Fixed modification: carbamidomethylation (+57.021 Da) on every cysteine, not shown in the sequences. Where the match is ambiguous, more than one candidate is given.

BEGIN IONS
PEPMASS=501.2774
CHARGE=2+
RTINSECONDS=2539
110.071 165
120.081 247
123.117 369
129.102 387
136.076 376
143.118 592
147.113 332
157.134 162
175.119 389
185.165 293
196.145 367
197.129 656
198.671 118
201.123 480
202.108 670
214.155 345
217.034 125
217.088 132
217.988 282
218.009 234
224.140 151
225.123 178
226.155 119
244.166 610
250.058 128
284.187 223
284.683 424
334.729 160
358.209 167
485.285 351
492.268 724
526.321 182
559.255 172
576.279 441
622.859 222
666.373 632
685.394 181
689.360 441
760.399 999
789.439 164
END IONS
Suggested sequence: QLALW(diox)NPK
Reliability: very likely, 90%
Other candidates: none
Mods: dioxidation on W5; Elemental formula: C46H72N12O13; Monoisotopic mass: 1000.5342 Da; Precursor mass error: +6.1 ppm; Matched intensity: 38%; Bond coverage: 6 of 7; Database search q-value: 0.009; Observed mass: 1000.540 Da; Order not shown by the fragments: Q1-L2
Annotation:
- 760.40: y6
- 492.27: precursor-H2O++
- 244.17: y2
- 689.36: y5
- 576.28: y4
- 129.10: y1-H2O
- 214.16: a2
- 147.11: y1
- 225.12: b2-NH3
- 559.26: y4-NH3
- 358.21: y3
- 224.14: b2-H2O
- 226.16: y2-H2O

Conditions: Species: Homo sapiens. Proteins were subjected to digestion with trypsin. Setup: Q Exactive, HCD.